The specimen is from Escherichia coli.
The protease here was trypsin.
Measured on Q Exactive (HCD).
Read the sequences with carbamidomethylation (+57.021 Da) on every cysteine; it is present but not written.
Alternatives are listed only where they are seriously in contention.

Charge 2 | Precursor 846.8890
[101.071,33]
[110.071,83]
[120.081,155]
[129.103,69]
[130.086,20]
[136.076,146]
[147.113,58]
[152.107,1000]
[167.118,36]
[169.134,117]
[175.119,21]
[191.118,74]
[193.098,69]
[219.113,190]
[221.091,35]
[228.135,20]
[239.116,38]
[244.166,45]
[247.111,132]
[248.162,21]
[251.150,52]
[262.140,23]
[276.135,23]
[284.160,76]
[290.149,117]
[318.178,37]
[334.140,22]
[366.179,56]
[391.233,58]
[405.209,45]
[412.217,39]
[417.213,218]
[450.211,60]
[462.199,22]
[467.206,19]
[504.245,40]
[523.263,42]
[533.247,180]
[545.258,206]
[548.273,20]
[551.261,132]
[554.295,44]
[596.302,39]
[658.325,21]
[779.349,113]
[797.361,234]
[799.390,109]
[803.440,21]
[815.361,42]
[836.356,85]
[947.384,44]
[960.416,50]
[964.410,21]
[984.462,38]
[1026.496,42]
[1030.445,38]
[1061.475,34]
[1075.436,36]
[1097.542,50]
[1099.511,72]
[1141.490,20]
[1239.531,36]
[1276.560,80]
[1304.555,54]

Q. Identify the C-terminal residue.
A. M, that is, methionine.

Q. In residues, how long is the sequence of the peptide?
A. Its length is 15 residues.

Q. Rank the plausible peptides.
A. GYK[Crotonyl]SQTYPGGTHTPM
Posterior probability: 90%

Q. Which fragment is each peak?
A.
797.36 → y8
417.21 → b3
545.26 → b10-H2O^2+
136.08 → Imm-Y
247.11 → y2
551.26 → int(PGGTHT)
779.35 → y8-H2O
110.07 → Imm-H
1276.56 → y12
193.10 → a2
450.21 → int(PGGTH)
960.42 → y9
504.25 → b4
412.22 → int(K[Crotonyl]SQ)
221.09 → b2
1061.48 → y10
101.07 → Imm-Q
467.21 → y4-H2O

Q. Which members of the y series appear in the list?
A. y2, y8, y9, y10 and y12.